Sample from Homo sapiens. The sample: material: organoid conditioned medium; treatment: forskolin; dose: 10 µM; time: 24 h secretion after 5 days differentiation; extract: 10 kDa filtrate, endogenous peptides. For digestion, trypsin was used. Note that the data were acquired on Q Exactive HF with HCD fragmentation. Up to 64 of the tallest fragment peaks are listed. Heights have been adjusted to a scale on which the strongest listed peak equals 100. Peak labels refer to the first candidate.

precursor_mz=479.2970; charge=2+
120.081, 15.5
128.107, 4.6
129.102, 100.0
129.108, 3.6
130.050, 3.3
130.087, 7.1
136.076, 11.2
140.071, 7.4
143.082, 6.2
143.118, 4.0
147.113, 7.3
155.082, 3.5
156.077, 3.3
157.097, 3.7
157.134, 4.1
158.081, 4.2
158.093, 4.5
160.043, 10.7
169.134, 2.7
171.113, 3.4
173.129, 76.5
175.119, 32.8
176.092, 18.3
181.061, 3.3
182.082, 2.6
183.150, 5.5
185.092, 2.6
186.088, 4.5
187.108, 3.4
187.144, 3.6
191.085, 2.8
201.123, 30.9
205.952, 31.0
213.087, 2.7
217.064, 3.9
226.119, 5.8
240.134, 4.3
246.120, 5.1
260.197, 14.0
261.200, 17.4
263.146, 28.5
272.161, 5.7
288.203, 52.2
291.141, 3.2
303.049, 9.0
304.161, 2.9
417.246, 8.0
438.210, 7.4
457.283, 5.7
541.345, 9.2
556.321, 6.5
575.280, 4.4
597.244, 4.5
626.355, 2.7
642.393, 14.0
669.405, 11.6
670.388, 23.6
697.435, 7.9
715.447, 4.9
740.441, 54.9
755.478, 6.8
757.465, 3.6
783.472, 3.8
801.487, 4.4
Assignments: internal VA-CO (143.118), y1-NH3 (158.093), internal VA (171.113), a2 (173.129), y1 (175.119), b2 (201.123), b3 (272.161), y2 (288.203), y3 (417.246), b5 (541.345), y4-NH3 (556.321), a6 (642.393), y5-NH3 (669.405), b6 (670.388), y6-NH3 (740.441), a7 (755.478), y6 (757.465), b7 (783.472)
Sequence: TVALREIR
Probability correct: 0.95
Elemental formula: C41H76N14O12 | Calculated mass: 956.5767 Da | Precursor mass error: +2.9 ppm | Bond coverage: 5 of 7 | Neutral mass: 956.579 Da | Stretches of unproven order: T1-V2, L4-R5